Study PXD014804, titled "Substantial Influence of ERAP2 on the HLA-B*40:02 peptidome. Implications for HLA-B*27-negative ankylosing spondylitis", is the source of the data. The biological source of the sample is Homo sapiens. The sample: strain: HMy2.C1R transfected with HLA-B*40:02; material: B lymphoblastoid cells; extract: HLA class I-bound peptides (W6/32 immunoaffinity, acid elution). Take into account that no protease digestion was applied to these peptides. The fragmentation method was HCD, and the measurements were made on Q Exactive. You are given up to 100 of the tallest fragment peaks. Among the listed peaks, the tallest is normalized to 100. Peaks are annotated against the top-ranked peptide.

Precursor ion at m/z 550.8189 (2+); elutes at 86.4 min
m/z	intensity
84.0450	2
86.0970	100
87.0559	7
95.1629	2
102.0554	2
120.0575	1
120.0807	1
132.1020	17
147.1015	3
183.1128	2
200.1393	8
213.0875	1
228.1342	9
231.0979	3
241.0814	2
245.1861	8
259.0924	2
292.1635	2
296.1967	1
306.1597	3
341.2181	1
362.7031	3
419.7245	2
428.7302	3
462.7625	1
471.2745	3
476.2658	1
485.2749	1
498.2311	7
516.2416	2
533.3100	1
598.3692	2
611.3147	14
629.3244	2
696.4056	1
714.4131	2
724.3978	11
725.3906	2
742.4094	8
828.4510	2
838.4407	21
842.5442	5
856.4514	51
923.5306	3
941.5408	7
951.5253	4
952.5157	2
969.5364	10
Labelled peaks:
- 132.1020: y1
- 245.1861: y2
- 842.5442: y7
- 259.0924: b2
- 516.2416: b4
- 629.3244: b5
- 742.4094: b6
- 856.4514: b7
- 428.7302: b7^2
- 969.5364: b8
- 485.2749: b8^2
- 341.2181: y3-H2O
- 241.0814: b2-H2O
- 498.2311: b4-H2O
- 611.3147: b5-H2O
- 306.1597: b5-H2O^2
- 724.3978: b6-H2O
- 362.7031: b6-H2O^2
- 838.4407: b7-H2O
- 419.7245: b7-H2O^2
- 951.5253: b8-H2O
- 952.5157: b8-NH3
- 476.2658: b8-H2O^2
- 102.0554: a1
- 231.0979: a2
- 714.4131: a6
- 941.5408: a8
- 200.1393: internal LN-CO
- 228.1342: internal LN
- 84.0450: imm. E-H2O
- 86.0970: imm. L/I
- 87.0559: imm. N
First choice: EETRLLNIL, secure
PTMs: none | Share of listed intensity explained: 92% | Bonds covered: 6 of 8 | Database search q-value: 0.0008 | Species: Homo sapiens | Stretches of unproven order: T3-R4